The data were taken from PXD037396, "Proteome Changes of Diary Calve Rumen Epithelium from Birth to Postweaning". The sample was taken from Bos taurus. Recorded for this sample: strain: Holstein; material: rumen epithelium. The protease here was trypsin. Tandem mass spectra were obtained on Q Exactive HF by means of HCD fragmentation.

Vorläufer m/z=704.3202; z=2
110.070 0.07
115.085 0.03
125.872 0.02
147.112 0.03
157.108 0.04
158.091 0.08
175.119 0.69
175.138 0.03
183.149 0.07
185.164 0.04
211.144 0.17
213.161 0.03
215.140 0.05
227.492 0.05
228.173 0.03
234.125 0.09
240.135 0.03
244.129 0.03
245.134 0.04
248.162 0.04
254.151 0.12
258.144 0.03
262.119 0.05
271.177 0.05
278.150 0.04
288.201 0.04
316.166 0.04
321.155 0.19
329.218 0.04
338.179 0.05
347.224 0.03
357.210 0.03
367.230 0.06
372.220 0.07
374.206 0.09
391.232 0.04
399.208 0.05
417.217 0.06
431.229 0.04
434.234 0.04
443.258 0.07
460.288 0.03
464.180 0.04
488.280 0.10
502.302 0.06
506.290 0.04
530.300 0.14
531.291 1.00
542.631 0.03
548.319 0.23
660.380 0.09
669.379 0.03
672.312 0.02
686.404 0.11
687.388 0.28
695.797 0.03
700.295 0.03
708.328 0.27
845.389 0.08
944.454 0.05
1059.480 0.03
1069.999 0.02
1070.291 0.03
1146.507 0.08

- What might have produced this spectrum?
  * NFSDVHPEYGSR [0.99]

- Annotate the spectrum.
  175.119: y1; 708.328: y6; 321.155: a3; 234.125: a2; 158.091: y1-NH3; 845.389: y7; 1146.507: b10; 110.070: immonium H; 944.454: y8; 262.119: b2; 464.180: b4; 157.108: y1-H2O; 695.797: prec-NH3(2+); 1059.480: y9; 700.295: b6; 672.312: a6

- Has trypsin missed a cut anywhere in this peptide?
  None.

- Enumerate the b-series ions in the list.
  b2, b4, b6 and b10.

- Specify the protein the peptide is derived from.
  Catalase (CAT, P00432), residues 481 to 492.